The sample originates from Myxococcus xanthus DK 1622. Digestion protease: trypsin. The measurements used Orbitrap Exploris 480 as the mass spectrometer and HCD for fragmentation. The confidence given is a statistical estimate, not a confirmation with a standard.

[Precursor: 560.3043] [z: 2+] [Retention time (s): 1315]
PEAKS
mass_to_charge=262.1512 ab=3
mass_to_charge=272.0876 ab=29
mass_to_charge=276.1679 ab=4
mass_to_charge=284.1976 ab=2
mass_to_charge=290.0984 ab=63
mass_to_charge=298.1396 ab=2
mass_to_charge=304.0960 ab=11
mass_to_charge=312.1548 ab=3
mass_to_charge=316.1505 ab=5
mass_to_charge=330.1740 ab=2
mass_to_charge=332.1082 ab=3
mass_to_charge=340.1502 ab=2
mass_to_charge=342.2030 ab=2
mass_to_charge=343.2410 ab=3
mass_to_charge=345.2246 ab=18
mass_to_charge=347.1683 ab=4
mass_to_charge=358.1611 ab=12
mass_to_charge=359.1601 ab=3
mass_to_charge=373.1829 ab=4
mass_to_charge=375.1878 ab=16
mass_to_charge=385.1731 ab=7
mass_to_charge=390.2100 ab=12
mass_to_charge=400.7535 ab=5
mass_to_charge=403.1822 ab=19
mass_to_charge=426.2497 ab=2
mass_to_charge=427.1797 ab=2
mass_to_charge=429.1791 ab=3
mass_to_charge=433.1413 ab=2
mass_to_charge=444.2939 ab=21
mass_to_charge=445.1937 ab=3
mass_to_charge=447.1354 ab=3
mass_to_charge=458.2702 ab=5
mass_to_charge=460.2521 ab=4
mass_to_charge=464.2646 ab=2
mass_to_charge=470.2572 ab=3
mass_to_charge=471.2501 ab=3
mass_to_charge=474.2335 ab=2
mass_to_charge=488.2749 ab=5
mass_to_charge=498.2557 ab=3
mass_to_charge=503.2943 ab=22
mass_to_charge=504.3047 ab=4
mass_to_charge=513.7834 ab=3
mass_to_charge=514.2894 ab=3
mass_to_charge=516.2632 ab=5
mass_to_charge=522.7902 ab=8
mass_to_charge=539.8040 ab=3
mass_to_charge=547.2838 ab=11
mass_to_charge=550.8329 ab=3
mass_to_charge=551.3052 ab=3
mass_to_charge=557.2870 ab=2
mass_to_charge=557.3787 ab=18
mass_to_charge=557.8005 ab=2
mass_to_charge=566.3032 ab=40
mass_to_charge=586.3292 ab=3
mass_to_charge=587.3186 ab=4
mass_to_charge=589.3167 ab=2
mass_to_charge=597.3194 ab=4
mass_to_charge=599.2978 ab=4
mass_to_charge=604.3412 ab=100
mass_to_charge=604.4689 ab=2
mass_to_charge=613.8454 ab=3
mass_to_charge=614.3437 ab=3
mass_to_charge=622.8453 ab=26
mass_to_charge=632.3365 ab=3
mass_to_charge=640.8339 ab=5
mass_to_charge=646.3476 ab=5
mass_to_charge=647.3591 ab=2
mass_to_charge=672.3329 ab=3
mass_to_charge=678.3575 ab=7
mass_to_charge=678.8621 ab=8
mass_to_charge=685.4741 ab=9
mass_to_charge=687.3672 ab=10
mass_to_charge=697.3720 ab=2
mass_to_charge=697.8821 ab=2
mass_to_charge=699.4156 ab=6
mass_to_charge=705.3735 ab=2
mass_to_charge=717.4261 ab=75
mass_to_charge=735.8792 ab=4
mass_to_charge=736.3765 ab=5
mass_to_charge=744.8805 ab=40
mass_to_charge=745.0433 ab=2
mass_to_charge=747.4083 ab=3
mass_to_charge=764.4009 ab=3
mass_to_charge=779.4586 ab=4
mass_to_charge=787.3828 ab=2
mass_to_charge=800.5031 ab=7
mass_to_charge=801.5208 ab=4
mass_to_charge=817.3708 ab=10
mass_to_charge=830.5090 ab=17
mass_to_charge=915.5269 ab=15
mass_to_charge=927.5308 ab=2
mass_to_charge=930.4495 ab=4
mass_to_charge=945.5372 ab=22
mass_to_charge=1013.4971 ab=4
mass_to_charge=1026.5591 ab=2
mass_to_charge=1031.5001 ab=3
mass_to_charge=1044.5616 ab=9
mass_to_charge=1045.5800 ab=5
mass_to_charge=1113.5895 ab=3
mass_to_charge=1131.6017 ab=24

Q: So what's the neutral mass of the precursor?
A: Mass (neutral) 1118.594 Da, computed as (m/z − 1.00728) × 2.

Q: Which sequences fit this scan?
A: SSDLLTINTR (prob. 99%)

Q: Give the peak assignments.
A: y2 +TR 276.1679 | y3 +N 390.2100 | y4 +I 503.2943 | y5 +T 604.3412 | y6 +L 717.4261 | y7 +L 830.5090 | y8 +D 945.5372 | b3 +SSD 290.0984 | b4 +L 403.1822 | b5 +L 516.2632 | y3-NH3 373.1829 | y5-H2O 586.3292 | y5-NH3 587.3186 | y6-H2O 699.4156 | y8-H2O 927.5308 | y8-H2O++ 464.2646 | b3-H2O 272.0876 | b4-H2O 385.1731 | b5-H2O 498.2557 | b6-H2O 599.2978 | a4 375.1878 | a5 488.2749 | int SDL-H2O 298.1396 | int SDL 316.1505 | int DLL 342.2030

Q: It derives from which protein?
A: Luciferase-like monooxygenase (MXAN_3632, Q1D6A4), residues 240 to 249.